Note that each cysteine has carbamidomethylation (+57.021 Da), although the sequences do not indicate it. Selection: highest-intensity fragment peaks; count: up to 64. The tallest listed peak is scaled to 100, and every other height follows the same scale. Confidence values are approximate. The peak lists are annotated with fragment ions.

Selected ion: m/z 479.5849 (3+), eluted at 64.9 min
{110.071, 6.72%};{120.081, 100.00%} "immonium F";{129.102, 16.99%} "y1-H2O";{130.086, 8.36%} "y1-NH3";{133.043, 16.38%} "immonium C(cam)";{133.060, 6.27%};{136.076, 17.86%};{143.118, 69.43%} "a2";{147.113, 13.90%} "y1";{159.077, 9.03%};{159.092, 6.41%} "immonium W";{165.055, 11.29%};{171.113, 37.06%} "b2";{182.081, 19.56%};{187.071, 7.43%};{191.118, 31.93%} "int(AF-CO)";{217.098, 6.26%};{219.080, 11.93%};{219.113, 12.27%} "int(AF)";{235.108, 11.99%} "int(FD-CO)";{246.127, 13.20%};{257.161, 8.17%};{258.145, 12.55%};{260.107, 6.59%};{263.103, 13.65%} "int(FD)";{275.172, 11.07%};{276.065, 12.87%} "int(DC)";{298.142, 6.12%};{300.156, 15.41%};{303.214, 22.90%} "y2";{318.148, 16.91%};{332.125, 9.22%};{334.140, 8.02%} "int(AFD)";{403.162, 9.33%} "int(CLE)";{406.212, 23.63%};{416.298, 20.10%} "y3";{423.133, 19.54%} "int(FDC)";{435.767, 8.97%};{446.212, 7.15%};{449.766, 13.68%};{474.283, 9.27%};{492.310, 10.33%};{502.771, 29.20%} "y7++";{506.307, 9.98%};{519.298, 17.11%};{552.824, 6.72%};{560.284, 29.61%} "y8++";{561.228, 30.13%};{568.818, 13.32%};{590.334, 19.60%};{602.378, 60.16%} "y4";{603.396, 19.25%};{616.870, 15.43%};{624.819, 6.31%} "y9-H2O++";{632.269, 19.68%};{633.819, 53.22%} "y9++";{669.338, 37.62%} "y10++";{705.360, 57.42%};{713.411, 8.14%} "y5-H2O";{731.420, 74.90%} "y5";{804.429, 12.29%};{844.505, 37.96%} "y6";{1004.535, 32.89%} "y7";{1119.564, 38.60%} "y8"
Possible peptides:
* VAFDCLEWIRK, 0.99
Chemical formula: C66H101N17O17S | Calculated mass: 1435.7282 Da | Explained intensity: 63% | Backbone bonds with an ion: 10 of 10 | Protein's organism: Homo sapiens | Measured neutral mass: 1435.733 Da

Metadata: Origin (species): Homo sapiens. Protease for the digest: trypsin. The fragmentation method was HCD.